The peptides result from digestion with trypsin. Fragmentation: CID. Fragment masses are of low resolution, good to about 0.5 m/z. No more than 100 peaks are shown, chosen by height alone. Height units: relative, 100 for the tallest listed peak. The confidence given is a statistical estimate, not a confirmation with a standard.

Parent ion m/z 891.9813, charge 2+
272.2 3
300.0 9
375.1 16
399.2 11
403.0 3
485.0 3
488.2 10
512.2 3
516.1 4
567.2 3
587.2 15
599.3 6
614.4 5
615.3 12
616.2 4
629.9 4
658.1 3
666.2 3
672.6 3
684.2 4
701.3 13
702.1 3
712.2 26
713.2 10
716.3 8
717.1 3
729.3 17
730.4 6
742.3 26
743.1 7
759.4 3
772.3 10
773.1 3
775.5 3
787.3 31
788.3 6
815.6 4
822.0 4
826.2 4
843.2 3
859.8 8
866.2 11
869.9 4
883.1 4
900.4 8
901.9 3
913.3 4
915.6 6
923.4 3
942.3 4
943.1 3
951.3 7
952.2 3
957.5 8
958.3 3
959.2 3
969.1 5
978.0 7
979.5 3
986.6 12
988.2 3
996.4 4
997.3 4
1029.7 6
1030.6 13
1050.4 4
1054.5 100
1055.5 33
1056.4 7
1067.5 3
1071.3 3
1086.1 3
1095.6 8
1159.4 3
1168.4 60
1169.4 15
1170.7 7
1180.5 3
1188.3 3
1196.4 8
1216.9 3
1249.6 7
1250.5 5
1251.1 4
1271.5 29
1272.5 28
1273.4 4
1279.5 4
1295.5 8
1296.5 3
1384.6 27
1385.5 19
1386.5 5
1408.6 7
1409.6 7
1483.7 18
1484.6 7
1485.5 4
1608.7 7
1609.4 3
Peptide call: WLVLCNPGLAEVIAER [confident, 99%]
Modified residues: none
Theoretical neutral mass: 1781.9498 Da
Precursor error: -1.0 ppm
Intensity explained: 70%
Cleavages seen: 13 of 15
Neutral mass: 1781.948 Da
Order not fixed by the main ion series: W1-L2, A14-E15
Annotated peaks: 375.1 (y3), 488.2 (y4), 587.2 (y5), 716.3 (y6), 787.3 (y7), 900.4 (y8), 957.5 (y9), 1054.5 (y10), 1168.4 (y11), 1271.5 (y12), 1384.6 (y13), 1483.7 (y14), 742.3 (y14^2), 300.0 (b2), 399.2 (b3), 512.2 (b4), 615.3 (b5), 729.3 (b6), 826.2 (b7), 996.4 (b9), 1067.5 (b10), 1196.4 (b11), 1295.5 (b12), 1408.6 (b13), 1608.7 (b15), 712.2 (b6-17), 979.5 (b9-17), 1050.4 (b10-17), 701.3 (a6), 616.2 (b5 iso1), 713.2 (b6-17 iso1), 717.1 (y6 iso1), 730.4 (b6 iso1), 788.3 (y7 iso1), 958.3 (y9 iso1), 1055.5 (y10 iso1), 1169.4 (y11 iso1), 1272.5 (y12 iso1), 1296.5 (b12 iso1), 1385.5 (y13 iso1), 1409.6 (b13 iso1), 1484.6 (y14 iso1)